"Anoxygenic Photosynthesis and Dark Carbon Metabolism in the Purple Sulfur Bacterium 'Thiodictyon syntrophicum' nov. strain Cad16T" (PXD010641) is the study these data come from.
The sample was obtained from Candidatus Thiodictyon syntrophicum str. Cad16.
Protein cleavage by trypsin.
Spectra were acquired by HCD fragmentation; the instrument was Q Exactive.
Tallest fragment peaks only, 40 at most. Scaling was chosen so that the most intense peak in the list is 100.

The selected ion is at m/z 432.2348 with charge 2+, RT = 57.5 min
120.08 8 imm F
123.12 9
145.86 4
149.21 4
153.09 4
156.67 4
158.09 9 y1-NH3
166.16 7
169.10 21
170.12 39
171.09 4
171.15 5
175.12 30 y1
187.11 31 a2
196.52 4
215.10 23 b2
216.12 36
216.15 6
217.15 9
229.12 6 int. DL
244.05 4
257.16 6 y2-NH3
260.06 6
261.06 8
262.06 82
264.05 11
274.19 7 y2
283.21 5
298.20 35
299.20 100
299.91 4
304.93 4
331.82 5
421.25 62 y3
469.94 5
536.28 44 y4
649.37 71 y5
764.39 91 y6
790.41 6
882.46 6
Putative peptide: VDLDFVR
Match confidence: very high, 99%
Formula: C39H62N10O12; Theoretical neutral mass: 862.4549 Da; Matched intensity: 47%; Cleavages seen: 6 of 6; Source protein: Thioesterase (THSYN_19505, A0A2K8UBF8); Organism: Candidatus Thiodictyon